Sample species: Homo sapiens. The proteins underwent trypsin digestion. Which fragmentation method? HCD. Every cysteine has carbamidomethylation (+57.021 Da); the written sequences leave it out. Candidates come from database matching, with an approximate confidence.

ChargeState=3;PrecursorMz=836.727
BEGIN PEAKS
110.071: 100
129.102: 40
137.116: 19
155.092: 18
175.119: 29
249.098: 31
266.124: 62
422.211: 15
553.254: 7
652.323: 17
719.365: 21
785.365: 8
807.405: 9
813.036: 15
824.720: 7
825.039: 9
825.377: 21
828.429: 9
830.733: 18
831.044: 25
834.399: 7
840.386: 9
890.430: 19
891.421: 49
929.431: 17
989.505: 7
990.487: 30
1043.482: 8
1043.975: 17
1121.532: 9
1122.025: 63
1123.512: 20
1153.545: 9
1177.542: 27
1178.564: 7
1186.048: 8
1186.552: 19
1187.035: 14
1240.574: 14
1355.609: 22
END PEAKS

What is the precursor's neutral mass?
Applying (m/z − 1.00728) × 3 yields 2507.159 Da.

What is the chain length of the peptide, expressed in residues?
It has 23 residues.

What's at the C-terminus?
R, that is, arginine.

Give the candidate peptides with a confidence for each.
HQGVMVGMGQKDSYVGDEAQ(deam)SKR (near certain, 99%)

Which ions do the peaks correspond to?
| m/z | ion |
|---|---|
| 175.12 | y_1 |
| 719.37 | y_6 |
| 834.40 | y_7 |
| 891.42 | y_8 |
| 990.49 | y_9 |
| 1240.57 | y_11 |
| 1043.98 | y_19(2+) |
| 1122.03 | y_21(2+) |
| 1186.05 | y_22(2+) |
| 266.12 | b_2 |
| 422.21 | b_4 |
| 553.25 | b_5 |
| 652.32 | b_6 |
| 840.39 | b_8 |
| 1153.55 | b_11 |
| 1355.61 | b_13 |
| 1177.54 | y_22-NH3(2+) |
| 249.10 | b_2-NH3 |
| 830.73 | precursor-H2O(3+) |
| 831.04 | precursor-NH3(3+) |
| 110.07 | H immonium |
| 1186.55 | y_22(2+) M+1 |

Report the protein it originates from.
Actin, cytoplasmic 2 (ACTG1, P63261), residues 40 to 62; it is shared, with other genes numbering 5.

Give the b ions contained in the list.
b2, b4, b5, b6, b8, b11 and b13.